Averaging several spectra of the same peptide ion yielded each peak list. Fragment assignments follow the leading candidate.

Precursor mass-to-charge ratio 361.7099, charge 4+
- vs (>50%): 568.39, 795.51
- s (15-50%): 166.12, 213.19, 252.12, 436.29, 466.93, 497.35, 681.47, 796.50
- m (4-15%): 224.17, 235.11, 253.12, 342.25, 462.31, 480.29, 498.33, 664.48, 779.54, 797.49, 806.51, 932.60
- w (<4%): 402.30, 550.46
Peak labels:
mz,ion
342.25,y3-18
466.93,y8^2
480.29,y4-17
497.35,y4
498.33,y4+i
550.46,y5-18
568.39,y5
664.48,y6-17
681.47,y6
795.51,y7
796.50,y7+i
932.60,y8
Top hit: SVLVIHNIAHQGR
Match confidence: 0.90
Alternative assignments: n/a
Formula: C63H106N22O17; Calculated mass: 1442.8106 Da; Intensity explained: 69%; Order not shown by the fragments: S1-I5, H10-R13

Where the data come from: The sample was taken from Zea mays. Acquired with HCD fragmentation. The fragment scans are low resolution (about ±0.5 m/z).